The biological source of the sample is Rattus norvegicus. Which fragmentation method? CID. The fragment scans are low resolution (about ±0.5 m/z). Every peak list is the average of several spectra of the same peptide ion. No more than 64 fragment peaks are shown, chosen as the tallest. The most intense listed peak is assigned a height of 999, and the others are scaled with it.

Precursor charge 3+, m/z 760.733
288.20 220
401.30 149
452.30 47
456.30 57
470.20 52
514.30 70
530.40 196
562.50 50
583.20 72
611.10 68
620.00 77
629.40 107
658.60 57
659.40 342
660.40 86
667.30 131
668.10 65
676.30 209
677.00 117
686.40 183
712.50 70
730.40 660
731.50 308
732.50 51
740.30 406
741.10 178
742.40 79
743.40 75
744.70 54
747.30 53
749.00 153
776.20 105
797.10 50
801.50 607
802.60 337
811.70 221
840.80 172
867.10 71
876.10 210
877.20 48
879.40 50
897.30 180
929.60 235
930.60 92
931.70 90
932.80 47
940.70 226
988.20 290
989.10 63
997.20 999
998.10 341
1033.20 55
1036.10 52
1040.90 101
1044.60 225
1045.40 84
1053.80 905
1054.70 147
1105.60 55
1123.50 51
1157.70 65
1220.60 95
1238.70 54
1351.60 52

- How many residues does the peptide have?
  Number of residues: 21.

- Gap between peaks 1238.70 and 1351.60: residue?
  Gap: 112.90 | Match: leucine or isoleucine (L/I) | Residue mass: 113.08

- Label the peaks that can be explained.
  y3 at 401.30; y4 at 530.40; y5 at 659.40; y6 at 730.40; y7 at 801.50; y8 at 929.60; y10 at 1157.70; y14++ at 797.10; y15++ at 840.80; y16++ at 897.30; y19++ at 1040.90; b11 at 1123.50; b11++ at 562.50; b12 at 1238.70; b12++ at 620.00; b13 at 1351.60; b13++ at 676.30; b15++ at 776.20; b16++ at 811.70; b17++ at 876.10; b18++ at 940.70; b20++ at 1053.80; y6-H2O at 712.50; b11-H2O at 1105.60; b12-H2O at 1220.60; b13-H2O++ at 667.30; b17-H2O++ at 867.10; b20-H2O++ at 1044.60; b3 or y2 at 288.20; b14++ or y13++ at 740.30; b19-H2O++ or y18-H2O++ at 988.20; y18++ or b19++ at 997.20; y5 isotope at 660.40; y6 isotope at 731.50; y7 isotope at 802.60; y8 isotope at 930.60

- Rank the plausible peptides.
  - EASSLLSNHIADLQAAEELLR: 0.99

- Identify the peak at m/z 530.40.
  mz=530.40; ion=y4; description=the last 4 residues (ELLR), charge 1+

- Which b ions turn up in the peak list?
  b11, b12, b13, b15, b16, b17, b18 and b20.

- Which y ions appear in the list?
  y3, y4, y5, y6, y7, y8, y10, y14, y15, y16 and y19.